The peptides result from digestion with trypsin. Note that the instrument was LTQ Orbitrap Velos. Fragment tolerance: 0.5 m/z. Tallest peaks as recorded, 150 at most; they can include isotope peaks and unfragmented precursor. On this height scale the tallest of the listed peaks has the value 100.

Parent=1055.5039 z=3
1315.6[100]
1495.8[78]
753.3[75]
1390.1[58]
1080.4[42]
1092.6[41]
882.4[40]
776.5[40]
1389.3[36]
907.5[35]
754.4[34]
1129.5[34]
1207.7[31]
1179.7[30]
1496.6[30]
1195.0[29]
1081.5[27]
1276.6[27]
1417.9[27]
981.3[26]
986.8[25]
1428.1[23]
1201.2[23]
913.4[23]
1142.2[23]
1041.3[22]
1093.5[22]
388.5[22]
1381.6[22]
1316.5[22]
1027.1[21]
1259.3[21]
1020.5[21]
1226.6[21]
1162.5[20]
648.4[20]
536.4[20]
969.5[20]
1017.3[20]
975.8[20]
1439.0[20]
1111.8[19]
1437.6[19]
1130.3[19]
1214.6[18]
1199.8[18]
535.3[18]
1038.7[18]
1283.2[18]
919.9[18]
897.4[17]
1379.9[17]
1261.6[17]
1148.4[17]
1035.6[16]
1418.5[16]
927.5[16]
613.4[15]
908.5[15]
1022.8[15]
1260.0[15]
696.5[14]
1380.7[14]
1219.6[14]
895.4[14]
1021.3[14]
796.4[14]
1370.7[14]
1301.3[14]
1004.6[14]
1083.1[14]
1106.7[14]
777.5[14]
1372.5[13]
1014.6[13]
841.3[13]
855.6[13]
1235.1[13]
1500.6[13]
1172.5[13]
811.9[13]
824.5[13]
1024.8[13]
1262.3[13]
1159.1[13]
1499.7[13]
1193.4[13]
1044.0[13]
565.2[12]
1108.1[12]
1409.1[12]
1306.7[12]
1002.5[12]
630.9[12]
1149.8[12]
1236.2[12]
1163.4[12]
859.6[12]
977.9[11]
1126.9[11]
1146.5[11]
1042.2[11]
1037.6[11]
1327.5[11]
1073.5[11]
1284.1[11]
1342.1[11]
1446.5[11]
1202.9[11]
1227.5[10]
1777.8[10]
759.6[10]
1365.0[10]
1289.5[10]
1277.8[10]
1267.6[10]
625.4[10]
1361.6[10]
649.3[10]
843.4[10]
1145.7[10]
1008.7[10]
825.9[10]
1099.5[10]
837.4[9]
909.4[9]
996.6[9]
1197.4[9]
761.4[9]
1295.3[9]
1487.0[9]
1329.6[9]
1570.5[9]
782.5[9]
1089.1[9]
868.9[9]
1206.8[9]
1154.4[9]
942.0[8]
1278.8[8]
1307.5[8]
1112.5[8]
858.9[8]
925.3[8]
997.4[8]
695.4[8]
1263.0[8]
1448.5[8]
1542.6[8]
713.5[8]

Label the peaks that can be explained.
535.3 [y(5)]; 648.4 [y(6) +L]; 776.5 [y(7) +Q]; 907.5 [y(8) +M]; 1020.5 [y(9) +L]; 811.9 [y(14) 2+]; 868.9 [y(15) 2+ +N]; 1162.5 [y(20) 2+]; 1390.1 [y(24) 2+]; 841.3 [b(9)]; 969.5 [b(10) +Q]; 1214.6 [b(12) +NM]; 1327.5 [b(13) +L]; 1542.6 [b(15) +TN]; 837.4 [b(16) 2+ +M]; 1129.5 [b(21) 2+]; 1259.3 [b(23) 2+ +MQ]; 1315.6 [b(24) 2+ +L]; 1389.3 [b(25) 2+ +F]; 1417.9 [b(26) 2+ +G]; 1495.8 [b(28) 2+ +GV]; 1276.6 [y(11) or y(22) 2+]; 649.3 [y(6) iso1]; 777.5 [y(7) iso1]; 908.5 [y(8) iso1]

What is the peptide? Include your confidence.
1) GGASNPEDLQNMLTNMSQQQLMQLFGGVR, very high

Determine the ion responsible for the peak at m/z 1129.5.
Peak m/z 1129.5 -> b(21) 2+: the first 21 residues (GGASNPEDLQNMLTNMSQQQL), charge 2+.